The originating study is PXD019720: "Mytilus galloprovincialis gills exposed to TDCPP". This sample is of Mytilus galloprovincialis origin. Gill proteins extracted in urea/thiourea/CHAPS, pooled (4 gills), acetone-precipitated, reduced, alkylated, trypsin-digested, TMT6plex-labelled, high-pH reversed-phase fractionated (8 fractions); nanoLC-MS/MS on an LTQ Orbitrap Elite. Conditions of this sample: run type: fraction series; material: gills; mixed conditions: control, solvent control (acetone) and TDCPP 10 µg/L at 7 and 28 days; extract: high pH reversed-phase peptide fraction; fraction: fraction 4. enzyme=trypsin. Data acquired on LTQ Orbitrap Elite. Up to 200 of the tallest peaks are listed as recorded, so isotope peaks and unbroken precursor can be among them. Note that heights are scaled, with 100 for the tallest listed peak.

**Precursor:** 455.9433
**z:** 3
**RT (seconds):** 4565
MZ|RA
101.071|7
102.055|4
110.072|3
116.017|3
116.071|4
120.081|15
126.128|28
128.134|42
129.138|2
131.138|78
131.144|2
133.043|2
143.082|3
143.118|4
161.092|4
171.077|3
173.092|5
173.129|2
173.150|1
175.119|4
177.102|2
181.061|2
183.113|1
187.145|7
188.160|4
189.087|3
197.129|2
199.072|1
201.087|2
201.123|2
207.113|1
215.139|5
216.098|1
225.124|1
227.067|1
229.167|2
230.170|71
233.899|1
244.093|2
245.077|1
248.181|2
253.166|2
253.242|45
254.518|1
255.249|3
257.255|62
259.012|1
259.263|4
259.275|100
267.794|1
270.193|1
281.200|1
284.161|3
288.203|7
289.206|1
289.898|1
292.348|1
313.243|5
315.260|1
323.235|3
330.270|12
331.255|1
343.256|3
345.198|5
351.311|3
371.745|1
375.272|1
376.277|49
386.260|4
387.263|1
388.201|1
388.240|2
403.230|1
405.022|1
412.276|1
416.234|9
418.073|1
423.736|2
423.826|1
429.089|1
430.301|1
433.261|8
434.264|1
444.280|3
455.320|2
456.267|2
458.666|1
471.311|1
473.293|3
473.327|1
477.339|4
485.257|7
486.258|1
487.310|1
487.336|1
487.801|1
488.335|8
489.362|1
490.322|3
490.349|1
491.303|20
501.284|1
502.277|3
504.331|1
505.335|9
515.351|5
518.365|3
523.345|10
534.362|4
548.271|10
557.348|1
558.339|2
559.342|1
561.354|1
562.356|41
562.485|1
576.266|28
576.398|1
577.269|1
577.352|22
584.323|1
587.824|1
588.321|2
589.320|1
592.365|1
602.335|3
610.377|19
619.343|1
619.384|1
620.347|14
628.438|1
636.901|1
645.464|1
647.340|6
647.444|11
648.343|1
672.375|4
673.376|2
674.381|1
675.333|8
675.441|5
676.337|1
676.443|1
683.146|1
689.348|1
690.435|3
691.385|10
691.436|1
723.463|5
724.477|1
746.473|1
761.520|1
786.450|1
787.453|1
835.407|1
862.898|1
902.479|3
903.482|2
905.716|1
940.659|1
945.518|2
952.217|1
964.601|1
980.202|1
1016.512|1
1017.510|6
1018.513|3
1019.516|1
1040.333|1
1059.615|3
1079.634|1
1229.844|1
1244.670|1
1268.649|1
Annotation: 102.055 = imm E; 120.081 = imm F; 126.128 = tag reporter; 128.134 = tag reporter; 129.138 = tag reporter; 131.138 = tag reporter; 131.144 = tag reporter; 230.170 = cleaved tag; 330.270 = a(1); 376.277 = y(1); 473.293 = y(2)-H2O; 477.339 = a(2); 491.303 = y(2); 505.335 = b(2); 534.362 = a(3); 562.356 = b(3); 602.335 = y(3)-H2O; 620.347 = y(3); 647.444 = a(4); 673.376 = y(4)-H2O; 674.381 = y(4)-H2O M+1; 675.441 = b(4); 676.443 = b(4) M+1; 691.385 = y(4); 746.473 = b(5); 786.450 = y(5)-H2O; 787.453 = y(5)-H2O M+1
Leading candidate: K[TMT6plex]FGIAEDK[TMT6plex], high
Mods: a TMT 6/10/11-plex tag on K1 and a TMT 6/10/11-plex tag on K8
Error: +0.8 ppm
Intensity explained: 42%
Protein match: Elongation factor 2 (MGAL_10B026869, A0A8B6EYD8)
Position in protein: 237-244
Species: Mytilus galloprovincialis
Order not fixed by the main ion series: K1-F2